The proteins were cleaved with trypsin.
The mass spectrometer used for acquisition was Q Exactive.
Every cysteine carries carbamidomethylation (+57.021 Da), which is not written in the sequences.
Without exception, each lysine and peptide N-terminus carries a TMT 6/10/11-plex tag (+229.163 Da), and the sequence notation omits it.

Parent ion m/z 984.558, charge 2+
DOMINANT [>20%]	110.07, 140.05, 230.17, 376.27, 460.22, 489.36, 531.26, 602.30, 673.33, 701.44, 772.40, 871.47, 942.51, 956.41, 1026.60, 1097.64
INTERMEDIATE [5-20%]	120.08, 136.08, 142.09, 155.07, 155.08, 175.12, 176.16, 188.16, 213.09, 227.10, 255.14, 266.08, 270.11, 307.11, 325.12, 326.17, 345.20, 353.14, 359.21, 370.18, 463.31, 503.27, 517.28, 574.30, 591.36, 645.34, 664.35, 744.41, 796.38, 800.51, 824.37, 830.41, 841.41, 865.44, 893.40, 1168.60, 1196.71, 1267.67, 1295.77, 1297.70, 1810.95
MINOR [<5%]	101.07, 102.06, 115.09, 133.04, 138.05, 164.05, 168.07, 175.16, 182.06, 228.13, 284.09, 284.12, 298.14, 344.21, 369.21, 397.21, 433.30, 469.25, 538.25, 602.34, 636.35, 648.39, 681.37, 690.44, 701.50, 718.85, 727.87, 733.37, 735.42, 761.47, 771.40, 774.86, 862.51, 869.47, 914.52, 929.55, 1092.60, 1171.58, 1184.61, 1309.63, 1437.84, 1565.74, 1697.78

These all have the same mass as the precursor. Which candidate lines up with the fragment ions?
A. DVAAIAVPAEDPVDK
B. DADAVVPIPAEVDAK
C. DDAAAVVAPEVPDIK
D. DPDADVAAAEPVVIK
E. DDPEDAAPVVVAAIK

Candidate C, DDAAAVVAPEVPDIK. Count of matched b and y ions: 2 for A, 5 for B, 21 for C, 3 for D and 4 for E.

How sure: 0.99
Ion assignments:
y1+ +K 376.27
y2+ +I 489.36
y4+ +PD 701.44
y5+ +V 800.51
y6+ +E 929.55
y7+ +P 1026.60
y8+ +A 1097.64
y9+ +V 1196.71
y10+ +V 1295.77
y10++ 648.39
y12+ +AA 1437.84
b1+ +D 345.20
b2+ +D 460.22
b3+ +A 531.26
b4+ +A 602.30
b5+ +A 673.33
b6+ +V 772.40
b7+ +V 871.47
b8+ +A 942.51
b10+ +PE 1168.60
b11+ +V 1267.67
a3+ 503.27
a4+ 574.30
a5+ 645.34
a6+ 744.41
a8+ 914.52
int(PD) 213.09
int(PE) 227.10
int(APE) 298.14
int(PEV) 326.17
int(VAPE) 397.21
int(PEVPD) 538.25
Imm-E 102.06
intact tag 230.17